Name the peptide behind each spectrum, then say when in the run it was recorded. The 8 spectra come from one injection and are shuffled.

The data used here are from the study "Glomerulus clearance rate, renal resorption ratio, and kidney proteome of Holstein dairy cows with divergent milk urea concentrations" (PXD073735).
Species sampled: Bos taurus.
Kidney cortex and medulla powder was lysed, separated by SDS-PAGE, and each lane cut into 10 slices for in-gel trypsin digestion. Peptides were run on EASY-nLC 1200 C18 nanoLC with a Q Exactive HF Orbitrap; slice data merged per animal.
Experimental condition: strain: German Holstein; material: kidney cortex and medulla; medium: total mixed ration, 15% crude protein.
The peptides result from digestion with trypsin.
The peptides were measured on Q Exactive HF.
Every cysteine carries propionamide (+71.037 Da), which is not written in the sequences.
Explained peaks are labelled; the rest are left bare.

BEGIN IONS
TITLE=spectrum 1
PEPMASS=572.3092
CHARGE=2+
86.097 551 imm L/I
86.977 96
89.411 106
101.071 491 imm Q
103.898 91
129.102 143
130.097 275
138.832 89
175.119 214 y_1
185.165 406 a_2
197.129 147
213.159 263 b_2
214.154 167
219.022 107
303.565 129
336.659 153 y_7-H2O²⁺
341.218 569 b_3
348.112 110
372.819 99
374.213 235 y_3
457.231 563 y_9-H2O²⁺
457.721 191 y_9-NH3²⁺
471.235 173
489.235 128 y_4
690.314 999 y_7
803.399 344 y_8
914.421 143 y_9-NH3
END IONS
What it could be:
* LVQIGGSN(deam)AQR (prob. 95%)
Retention time: 32.6 min

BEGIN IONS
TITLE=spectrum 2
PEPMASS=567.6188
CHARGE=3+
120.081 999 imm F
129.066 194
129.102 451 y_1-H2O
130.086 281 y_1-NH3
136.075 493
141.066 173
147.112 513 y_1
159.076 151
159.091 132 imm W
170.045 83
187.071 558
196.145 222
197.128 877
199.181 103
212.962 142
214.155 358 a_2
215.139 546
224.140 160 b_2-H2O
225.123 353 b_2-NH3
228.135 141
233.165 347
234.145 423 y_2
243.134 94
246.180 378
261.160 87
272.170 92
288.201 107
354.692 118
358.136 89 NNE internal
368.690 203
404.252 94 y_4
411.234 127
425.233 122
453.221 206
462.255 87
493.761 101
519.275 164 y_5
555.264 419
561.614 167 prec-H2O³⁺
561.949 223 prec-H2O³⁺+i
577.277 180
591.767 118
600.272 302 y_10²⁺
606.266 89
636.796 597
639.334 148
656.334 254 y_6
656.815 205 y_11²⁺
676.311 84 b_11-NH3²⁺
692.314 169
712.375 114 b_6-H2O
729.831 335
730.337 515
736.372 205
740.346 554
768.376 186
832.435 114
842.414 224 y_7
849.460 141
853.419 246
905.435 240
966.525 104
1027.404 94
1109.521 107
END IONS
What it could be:
* QIFINNEWHDAVSK (prob. 99%)
Retention time: 54.6 min

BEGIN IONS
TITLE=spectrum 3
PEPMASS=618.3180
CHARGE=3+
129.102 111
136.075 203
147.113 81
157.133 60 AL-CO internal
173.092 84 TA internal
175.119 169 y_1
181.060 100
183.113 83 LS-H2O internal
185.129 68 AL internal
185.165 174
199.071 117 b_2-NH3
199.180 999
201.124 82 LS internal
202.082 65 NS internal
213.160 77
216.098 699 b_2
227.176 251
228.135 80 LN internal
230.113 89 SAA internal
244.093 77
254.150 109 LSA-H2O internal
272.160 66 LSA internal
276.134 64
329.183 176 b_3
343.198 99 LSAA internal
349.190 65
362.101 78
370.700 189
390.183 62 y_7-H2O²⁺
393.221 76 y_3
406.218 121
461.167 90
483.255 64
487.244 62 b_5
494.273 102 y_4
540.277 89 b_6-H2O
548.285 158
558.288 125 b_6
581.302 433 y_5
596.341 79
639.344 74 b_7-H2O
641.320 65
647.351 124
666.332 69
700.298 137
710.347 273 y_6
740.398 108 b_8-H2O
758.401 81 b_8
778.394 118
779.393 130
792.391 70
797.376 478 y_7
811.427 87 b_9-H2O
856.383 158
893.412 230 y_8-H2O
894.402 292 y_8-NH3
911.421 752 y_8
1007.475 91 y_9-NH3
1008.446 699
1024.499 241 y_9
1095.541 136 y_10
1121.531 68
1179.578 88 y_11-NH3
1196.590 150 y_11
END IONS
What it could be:
* SQLSAAVTALNSESTFAR (prob. 99%)
Retention time: 66.4 min

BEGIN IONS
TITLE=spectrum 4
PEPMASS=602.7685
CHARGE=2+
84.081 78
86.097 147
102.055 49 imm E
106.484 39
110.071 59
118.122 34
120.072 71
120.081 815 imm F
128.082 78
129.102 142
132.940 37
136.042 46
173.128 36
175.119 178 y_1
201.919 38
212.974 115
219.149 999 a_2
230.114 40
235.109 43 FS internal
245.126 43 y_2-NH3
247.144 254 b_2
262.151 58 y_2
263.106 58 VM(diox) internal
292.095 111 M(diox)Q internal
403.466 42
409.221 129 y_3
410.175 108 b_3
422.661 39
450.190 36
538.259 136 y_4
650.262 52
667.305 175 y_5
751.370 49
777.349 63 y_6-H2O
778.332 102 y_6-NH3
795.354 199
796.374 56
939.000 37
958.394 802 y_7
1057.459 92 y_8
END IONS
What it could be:
* FVM(diox)QEEFSR (prob. 90%)
Retention time: 37.3 min

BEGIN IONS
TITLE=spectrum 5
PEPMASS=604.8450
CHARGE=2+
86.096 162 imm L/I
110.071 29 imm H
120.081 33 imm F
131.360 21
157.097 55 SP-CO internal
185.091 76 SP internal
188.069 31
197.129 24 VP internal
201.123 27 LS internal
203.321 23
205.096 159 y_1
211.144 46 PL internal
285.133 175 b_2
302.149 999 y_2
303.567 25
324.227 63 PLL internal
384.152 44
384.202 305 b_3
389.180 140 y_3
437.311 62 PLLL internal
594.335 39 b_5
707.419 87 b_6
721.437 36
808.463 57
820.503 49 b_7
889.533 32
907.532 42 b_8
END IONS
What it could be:
* FHVPLLLSPW (prob. 99%)
Retention time: 85.4 min

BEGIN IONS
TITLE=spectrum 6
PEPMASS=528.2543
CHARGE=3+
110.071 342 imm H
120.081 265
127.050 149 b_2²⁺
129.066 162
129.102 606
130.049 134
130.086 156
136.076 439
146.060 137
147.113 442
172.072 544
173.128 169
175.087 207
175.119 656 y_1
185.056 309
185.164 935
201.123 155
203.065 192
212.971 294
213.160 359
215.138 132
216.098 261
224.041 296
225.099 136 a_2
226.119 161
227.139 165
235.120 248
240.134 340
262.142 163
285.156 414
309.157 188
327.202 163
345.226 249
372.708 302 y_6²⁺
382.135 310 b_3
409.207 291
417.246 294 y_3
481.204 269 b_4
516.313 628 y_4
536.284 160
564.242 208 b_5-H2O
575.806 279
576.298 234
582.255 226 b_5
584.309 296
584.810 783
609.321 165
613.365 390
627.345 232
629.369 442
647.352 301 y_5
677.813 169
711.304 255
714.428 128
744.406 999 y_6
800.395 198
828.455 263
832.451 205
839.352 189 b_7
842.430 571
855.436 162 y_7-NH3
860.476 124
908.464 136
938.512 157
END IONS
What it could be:
* N(deam)HEVTEQPMVLER (prob. 98%)
Retention time: 44.0 min

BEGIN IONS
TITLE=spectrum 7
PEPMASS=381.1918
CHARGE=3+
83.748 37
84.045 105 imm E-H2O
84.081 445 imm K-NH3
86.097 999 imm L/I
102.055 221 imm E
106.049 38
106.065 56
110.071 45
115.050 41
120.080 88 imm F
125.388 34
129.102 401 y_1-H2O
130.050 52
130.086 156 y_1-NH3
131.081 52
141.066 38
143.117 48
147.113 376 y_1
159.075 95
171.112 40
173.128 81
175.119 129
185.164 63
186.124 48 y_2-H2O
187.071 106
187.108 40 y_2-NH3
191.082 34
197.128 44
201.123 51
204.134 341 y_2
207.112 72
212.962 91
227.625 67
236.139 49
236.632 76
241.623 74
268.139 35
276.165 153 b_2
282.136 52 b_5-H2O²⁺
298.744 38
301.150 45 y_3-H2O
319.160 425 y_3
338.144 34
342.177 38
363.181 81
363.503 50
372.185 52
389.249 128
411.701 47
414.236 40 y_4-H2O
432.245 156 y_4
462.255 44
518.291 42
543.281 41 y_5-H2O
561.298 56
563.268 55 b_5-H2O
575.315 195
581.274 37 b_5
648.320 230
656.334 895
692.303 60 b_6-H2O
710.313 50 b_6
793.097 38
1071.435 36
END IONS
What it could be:
* KFM(ox)GTELN(deam)GK (prob. 99%)
Retention time: 22.8 min

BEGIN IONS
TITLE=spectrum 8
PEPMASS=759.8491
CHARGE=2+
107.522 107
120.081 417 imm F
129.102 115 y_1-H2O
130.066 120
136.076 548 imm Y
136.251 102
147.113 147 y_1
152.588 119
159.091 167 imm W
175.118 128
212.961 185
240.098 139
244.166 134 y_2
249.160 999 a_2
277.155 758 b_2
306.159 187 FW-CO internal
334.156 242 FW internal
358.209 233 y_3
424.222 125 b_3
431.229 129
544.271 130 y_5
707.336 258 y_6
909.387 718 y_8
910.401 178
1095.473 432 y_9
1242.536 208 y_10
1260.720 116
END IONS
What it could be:
* YLFWSDYGQ(deam)NPK (prob. 90%)
* YLFWSDYGQN(deam)PK (prob. 5%)
Too few site-determining ions to place the modification firmly.
Retention time: 71.7 min